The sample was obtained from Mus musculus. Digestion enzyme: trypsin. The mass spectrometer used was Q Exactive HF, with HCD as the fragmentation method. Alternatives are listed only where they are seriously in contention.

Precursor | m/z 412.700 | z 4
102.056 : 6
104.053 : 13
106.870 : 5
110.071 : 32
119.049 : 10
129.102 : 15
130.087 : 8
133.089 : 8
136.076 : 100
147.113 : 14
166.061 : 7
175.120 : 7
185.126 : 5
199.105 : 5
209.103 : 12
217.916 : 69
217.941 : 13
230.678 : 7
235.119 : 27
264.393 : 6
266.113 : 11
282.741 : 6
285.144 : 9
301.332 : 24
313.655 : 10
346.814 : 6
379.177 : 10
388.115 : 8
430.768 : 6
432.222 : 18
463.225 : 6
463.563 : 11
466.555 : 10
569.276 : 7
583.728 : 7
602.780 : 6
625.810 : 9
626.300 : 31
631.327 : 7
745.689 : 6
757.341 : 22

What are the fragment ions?
imm(E)	102.056
imm(M)	104.053
imm(H)	110.071
imm(Y)	136.076
y1	175.120
internal HA	209.103
internal PH	235.119
y4^2	285.144
y5^2	313.655
y6^2	379.177
y3	432.222
y12^3	463.225
y4	569.276
y11^2	625.810
y5	626.300
y6	757.341

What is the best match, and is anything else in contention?
YPHHATAIMGHQER (99%)

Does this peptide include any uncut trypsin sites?
It has none.